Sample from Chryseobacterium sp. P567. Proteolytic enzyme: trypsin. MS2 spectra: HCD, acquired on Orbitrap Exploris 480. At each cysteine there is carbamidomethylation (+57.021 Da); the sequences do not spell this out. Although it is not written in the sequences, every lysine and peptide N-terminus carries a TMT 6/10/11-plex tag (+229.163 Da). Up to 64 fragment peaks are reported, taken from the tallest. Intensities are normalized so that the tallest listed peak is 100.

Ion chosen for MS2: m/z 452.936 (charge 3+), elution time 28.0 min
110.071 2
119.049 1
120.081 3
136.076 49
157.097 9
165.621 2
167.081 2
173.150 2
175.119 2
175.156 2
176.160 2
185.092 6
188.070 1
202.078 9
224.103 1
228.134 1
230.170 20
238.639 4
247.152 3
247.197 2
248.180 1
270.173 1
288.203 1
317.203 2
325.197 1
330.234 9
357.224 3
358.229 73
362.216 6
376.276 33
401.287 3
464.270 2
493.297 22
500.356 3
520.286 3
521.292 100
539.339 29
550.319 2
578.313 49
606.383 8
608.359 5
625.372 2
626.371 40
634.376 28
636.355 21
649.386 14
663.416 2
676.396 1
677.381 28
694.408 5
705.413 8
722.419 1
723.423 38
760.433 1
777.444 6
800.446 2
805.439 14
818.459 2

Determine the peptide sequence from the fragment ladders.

A precursor at m/z 452.936 with charge 3+ means a neutral mass of 1355.786 Da.

y series from the C-terminal end, starting value H2O + H+ (19.018):
y1 376.276: +357.258 = K(+229.16)
y2 539.339: +163.063 = Y
y3 626.371: +87.032 = S
y4 723.423: +97.052 = P
Spacing between the final y ion and MH+: 633.37 = unidentified residues

We read the b series from the N-terminus, starting from a proton (1.007):
b1 358.229: +357.222 = Q with the terminal +229.16
b2 521.292: +163.063 = Y
b3 634.376: +113.084 = L/I
b5 818.459: +184.083 = possibly P + S
MH+ less water exceeds the last b ion by 520.32, corresponding to possibly K(+229.16) + Y

The peptide matched here is QYLPSYK; its mass is calculated as 1355.785 Da. The masses do not tell L from I, so that choice is not read from the ladders.

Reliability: 0.99
Annotation: [(136.076, "Y immonium"), (157.097, "int(PS-CO)"), (167.081, "int(PS-H2O)"), (185.092, "int(PS)"), (230.170, "whole tag"), (270.173, "y2++"), (330.234, "a1"), (358.229, "b1"), (362.216, "y4++"), (376.276, "y1"), (493.297, "a2"), (521.292, "b2"), (539.339, "y2"), (606.383, "a3"), (608.359, "y3-H2O"), (626.371, "y3"), (634.376, "b3"), (705.413, "y4-H2O"), (723.423, "y4"), (800.446, "b5-H2O"), (818.459, "b5")]